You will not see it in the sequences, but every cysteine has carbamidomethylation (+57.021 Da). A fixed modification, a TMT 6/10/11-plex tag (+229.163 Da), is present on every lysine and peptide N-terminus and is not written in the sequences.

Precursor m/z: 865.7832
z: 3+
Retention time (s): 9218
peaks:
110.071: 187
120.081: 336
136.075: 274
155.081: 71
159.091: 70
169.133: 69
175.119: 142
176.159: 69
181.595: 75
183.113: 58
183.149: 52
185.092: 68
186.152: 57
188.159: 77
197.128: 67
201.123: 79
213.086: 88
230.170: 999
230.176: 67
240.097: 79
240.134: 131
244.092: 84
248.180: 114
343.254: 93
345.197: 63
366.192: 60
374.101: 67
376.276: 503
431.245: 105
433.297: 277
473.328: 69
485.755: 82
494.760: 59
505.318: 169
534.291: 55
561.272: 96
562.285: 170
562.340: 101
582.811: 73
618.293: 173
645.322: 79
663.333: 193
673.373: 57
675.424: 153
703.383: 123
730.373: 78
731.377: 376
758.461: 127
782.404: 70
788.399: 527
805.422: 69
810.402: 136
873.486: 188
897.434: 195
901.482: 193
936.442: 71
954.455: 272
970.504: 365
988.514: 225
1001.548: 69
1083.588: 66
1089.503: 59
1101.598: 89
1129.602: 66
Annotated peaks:
* 376.276 = y1
* 505.318 = y2
* 675.424 = y4
* 345.197 = b1
* 561.272 = b3
* 618.293 = b4
* 731.377 = b5
* 788.399 = b6
* 901.482 = b7
* 988.514 = b8
* 1101.598 = b9
* 758.461 = y5-CH4SO
* 1001.548 = y8-CH4SO
* 1129.602 = y10-CH4SO
* 970.504 = b8-H2O
* 1083.588 = b9-H2O
* 703.383 = a5
* 873.486 = a7
* 244.092 = int. GAD
* 230.170 = tag ion
Leading candidate: DSEGLGISIIGMGAGADM[+15.9949]GLEK (0.60); else DSEGLGISIIGM[+15.9949]GAGADMGLEK (0.40)
Positional isomers that this scan does not fully resolve.
Another precursor seems to contribute: NSMTFSGPVEDM[+15.9949]FGYTVQQYENEEGK/4 at m/z 866.15, with b2 431.245, y2 433.297, b3 562.285, y3 562.340, b4 663.333, y5 805.422, b5 810.402, b6 897.434, b7 954.455

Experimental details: The sample is from Sus scrofa domesticus. The protease here was trypsin. The peptide ions were fragmented by HCD; the mass spectrometer was Orbitrap Fusion Lumos.